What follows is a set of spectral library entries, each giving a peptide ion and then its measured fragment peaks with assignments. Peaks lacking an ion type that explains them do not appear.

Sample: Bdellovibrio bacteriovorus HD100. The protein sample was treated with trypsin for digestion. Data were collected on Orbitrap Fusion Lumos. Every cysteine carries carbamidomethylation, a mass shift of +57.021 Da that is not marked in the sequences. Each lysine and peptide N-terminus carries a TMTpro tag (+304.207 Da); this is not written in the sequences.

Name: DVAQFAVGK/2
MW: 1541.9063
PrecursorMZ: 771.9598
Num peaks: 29
305.214 16 intact tag
347.171 4 int(AQF)
418.208 3 int(AQFA)
420.241 81 b1
446.238 3 int(VAQF)
451.319 28 y1
491.315 15 a2
508.341 100 y2
519.309 46 b2
590.346 54 b3
607.412 48 y3
678.446 50 y4
690.411 14 a4
718.405 77 b4
762.955 8 prec-H2O 2+
763.448 11 prec-NH3 2+
825.514 46 y5
837.477 20 a5
865.472 66 b5
908.513 8 a6
919.482 3 b6-NH3
936.509 88 b6
953.572 19 y6
1007.585 9 y7-NH3
1018.554 3 b7-NH3
1024.609 26 y7
1035.577 61 b7
1092.598 15 b8
1123.676 17 y8
Probability: 0.99

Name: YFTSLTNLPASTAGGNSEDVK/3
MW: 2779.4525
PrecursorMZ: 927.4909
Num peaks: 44
169.097 17 int(PA)
216.098 9 int(TN)
238.118 9 int(PAS-H2O)
256.129 12 int(PAS)
305.214 7 intact tag
329.182 6 int(LTN)
357.176 6 int(PAST)
428.213 5 int(PASTA)
451.320 100 y1
468.278 23 b1
550.388 56 y2
615.346 27 b2
665.415 44 y3
698.384 9 b3-H2O
716.394 38 b3
759.888 5 y13-H2O 2+
760.385 8 y13-NH3 2+
768.894 19 y13 2+
785.414 38 b4-H2O
794.458 25 y4
803.425 63 b4
881.490 34 y5
888.514 8 a5
898.499 13 b5-H2O
916.509 43 b5
995.530 14 y6
999.545 22 b6-H2O
1017.558 27 b6
1052.552 19 y7
1091.563 5 y8-H2O
1092.553 12 y8-NH3
1103.603 10 a7
1109.574 59 y8
1113.588 17 b7-H2O
1131.600 74 b7
1180.612 22 y9
1216.688 11 a8
1227.664 4 b8-NH3
1244.684 78 b8
1281.663 10 y10
1368.695 10 y11
1518.773 5 y13-H2O
1519.766 7 y13-NH3
1536.781 26 y13
Probability: 0.99

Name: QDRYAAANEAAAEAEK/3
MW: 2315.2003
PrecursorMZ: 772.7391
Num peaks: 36
305.214 16 intact tag
433.272 12 b1
451.319 67 y1
496.762 9 b6-NH3 2+
540.792 12 b7 2+
548.299 17 b2
562.352 10 y2-H2O
580.362 54 y2
597.814 16 b8 2+
651.400 72 y3
653.820 12 b9-NH3 2+
662.332 92 b9 2+
697.852 100 b10 2+
733.370 87 b11 2+
767.066 18 prec-NH3 3+
768.886 42 b12 2+
769.391 48 b12 2+ 13C
780.440 40 y4
833.407 50 b13 2+
851.481 51 y5
868.926 26 b14 2+
884.961 13 y14 2+
921.480 8 b5-NH3
922.520 26 y6
933.450 12 b15 2+
933.953 15 y15-NH3 2+
992.516 8 b6-NH3
993.547 11 y7
1194.603 9 b8
1295.668 8 a9
1323.659 18 b9
1394.694 10 b10
1437.739 12 a11
1465.725 11 b11
1637.820 10 a13
1665.825 11 b13
Probability: 0.99